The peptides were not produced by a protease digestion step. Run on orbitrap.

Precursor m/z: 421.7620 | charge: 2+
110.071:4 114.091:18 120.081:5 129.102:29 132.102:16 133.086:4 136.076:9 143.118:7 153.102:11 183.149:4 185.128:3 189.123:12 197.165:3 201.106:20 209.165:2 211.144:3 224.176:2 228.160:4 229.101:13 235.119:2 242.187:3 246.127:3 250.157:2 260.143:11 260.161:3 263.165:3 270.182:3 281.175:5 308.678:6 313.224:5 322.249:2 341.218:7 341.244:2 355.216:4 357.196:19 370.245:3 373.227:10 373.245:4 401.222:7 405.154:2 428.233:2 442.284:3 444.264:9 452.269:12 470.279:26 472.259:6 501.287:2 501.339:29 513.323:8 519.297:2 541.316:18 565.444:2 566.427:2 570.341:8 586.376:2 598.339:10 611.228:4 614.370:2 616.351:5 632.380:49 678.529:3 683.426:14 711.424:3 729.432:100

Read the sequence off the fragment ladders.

Precursor neutral mass is 841.509 Da (m/z 421.7620, charge state 2+).

Stepping through the y ions from the C-terminus, beginning from water plus a proton (19.018):
y1 132.102: +113.084 = L/I
y2 189.123: +57.021 = G
y3 260.161: +71.038 = A
y4 373.245: +113.084 = L/I
y5 501.339: +128.094 = K
y6 632.380: +131.041 = M
y7 729.432: +97.052 = P
The whole peptide (MH+) lies 113.08 above the last y ion, matching L/I

b ladder, starting at 1.007 for a proton, read from the N-terminus:
b2 211.144: +210.137 = perhaps L/I + P (order unknown)
b4 470.279: +259.135 = perhaps K + M (order unknown)
b ion 711.424: +241.145 = perhaps L/I + Q (order unknown)
Subtract the last b ion from the whole peptide (MH+, less water): 113.08 = L/I

IPMKLAGL matches; calculated mass 841.510 Da. These steps cannot tell L from I.

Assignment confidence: 99%
What each peak is: y1-H2O (114.091); y1 (132.102); a2 (183.149); internal-LA (185.128); y2 (189.123); internal-PM-CO (201.106); b2 (211.144); internal-PM (229.101); internal-KL (242.187); internal-MK (260.143); y3 (260.161); internal-KLA (313.224); internal-PMK (357.196); internal-KLAG (370.245); internal-MKL (373.227); y4 (373.245); a4 (442.284); internal-MKLA (444.264); b4-H2O (452.269); b4 (470.279); y5 (501.339); internal-PMKLA (541.316); internal-PMKLAG (598.339); y6 (632.380); a7 (683.426); b7 (711.424); y7 (729.432)